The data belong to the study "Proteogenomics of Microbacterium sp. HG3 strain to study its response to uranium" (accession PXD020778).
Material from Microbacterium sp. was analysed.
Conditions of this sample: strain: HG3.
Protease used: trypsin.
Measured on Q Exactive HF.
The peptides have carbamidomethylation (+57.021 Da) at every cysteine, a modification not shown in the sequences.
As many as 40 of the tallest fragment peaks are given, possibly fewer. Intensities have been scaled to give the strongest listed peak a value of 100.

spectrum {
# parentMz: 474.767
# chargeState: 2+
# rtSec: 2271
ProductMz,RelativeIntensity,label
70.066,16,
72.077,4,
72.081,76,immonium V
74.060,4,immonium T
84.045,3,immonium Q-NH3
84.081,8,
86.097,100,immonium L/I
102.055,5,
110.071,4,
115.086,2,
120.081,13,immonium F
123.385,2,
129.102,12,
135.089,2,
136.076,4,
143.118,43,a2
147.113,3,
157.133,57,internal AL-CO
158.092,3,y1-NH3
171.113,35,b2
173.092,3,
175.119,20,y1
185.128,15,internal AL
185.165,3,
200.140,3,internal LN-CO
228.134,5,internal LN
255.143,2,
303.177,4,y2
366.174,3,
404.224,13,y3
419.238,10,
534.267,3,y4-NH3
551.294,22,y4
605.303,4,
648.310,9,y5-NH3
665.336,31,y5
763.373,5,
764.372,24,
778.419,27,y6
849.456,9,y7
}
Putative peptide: VALNFTQR
Probability: 99%
Formula: C42H69N13O12 | Calculated monoisotopic mass: 947.5189 Da | Intensity explained: 81% | Backbone bonds with an ion: 7 of 7 | Measured neutral mass: 947.519 Da | Order not fixed by the main ion series: none